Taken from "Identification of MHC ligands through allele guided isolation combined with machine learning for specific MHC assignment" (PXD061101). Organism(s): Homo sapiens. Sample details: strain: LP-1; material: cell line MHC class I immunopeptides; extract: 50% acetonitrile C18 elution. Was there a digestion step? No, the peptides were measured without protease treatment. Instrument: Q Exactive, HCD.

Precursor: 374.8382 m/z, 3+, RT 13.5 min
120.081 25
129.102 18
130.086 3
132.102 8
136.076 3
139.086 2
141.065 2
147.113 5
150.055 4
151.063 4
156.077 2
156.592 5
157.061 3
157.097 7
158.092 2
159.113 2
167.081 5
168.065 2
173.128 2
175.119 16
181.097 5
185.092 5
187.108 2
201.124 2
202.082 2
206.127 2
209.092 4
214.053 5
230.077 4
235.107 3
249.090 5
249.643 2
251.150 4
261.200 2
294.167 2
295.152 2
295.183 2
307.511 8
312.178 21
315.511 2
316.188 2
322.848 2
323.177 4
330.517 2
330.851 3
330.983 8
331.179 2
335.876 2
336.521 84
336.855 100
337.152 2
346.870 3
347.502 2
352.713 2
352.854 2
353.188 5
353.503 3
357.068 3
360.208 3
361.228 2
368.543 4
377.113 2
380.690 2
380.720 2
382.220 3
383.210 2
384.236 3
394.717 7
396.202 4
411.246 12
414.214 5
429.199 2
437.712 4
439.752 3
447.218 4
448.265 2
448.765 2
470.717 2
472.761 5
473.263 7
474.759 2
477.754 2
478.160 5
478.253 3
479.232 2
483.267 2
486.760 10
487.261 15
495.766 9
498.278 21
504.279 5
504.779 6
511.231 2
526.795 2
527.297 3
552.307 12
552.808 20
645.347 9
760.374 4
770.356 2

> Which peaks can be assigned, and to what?
imm. F (120.081), y2^2 (156.592), y1-NH3 (158.092), y1 (175.119), b2-CH4SO (185.092), y3^2 (206.127), b2 (249.090), y4^2 (249.643), y2-H2O (294.167), y2-NH3 (295.152), y2 (312.178), y5^2 (323.177), prec-CH4SO^3 (353.503), int M(+15.99)ND (377.113), y6^2 (380.690), y3 (411.246), y7-NH3^2 (429.199), y7^2 (437.712), b4 (478.160), y8-CH4SO^2 (479.232), y4 (498.278), y8^2 (511.231), y5 (645.347), y6 (760.374)

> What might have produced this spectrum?
TM(+15.99)NDFSVHR, probability 99%

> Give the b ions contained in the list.
b2 and b4.

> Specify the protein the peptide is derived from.
Beta-adrenergic receptor kinase 1 (GRK2, P25098), residues 187 to 195.